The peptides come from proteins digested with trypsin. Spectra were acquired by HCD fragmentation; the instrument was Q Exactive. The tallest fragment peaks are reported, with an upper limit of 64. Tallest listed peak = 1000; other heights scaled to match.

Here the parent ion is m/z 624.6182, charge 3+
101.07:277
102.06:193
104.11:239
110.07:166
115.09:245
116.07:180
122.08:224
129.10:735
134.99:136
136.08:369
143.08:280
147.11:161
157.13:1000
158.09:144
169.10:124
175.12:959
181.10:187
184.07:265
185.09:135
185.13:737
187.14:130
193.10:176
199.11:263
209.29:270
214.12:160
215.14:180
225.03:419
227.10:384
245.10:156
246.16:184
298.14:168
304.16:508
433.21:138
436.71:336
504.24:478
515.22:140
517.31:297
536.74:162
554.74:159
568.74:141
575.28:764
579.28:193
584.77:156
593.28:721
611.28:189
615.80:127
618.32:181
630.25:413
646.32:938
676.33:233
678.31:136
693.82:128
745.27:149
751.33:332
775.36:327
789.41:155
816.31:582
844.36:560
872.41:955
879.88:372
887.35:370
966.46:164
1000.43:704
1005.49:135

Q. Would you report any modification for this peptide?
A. No modification to report.

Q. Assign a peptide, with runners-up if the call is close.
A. LAADDRDGADPEAAAEER, secure

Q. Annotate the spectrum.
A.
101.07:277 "?"
102.06:193 "imm(E)"
104.11:239 "?"
110.07:166 "?"
115.09:245 "int. AA-28"
116.07:180 "?"
122.08:224 "?"
129.10:735 "?"
134.99:136 "?"
136.08:369 "?"
143.08:280 "int. AA"
147.11:161 "?"
157.13:1000 "a2"
158.09:144 "y1-17"
169.10:124 "?"
175.12:959 "y1"
181.10:187 "?"
184.07:265 "?"
185.09:135 "?"
185.13:737 "b2"
187.14:130 "?"
193.10:176 "?"
199.11:263 "int. PE-28"
209.29:270 "?"
214.12:160 "int. AAA"
215.14:180 "?"
225.03:419 "?"
227.10:384 "int. PE"
245.10:156 "?"
246.16:184 "?"
298.14:168 "int. PEA"
304.16:508 "y2"
433.21:138 "y3"
436.71:336 "y8(2+)"
504.24:478 "y4"
515.22:140 "?"
517.31:297 "?"
536.74:162 "?"
554.74:159 "?"
568.74:141 "?"
575.28:764 "y5"
579.28:193 "?"
584.77:156 "?"
593.28:721 "?"
611.28:189 "?"
615.80:127 "?"
618.32:181 "?"
630.25:413 "?"
646.32:938 "y6"
676.33:233 "?"
678.31:136 "?"
693.82:128 "y13(2+)"
745.27:149 "?"
751.33:332 "y14(2+)"
775.36:327 "y7"
789.41:155 "?"
816.31:582 "?"
844.36:560 "y16(2+)"
872.41:955 "y8"
879.88:372 "y17(2+)"
887.35:370 "?"
966.46:164 "?"
1000.43:704 "b10"
1005.49:135 "?"

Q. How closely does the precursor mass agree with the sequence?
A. The mass error is +1.8 ppm, as the calculated m/z is 624.6170.

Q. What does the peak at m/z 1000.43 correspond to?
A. m/z 1000.43 is identified as b10, representing the first 10 residues (LAADDRDGAD), charge 1+.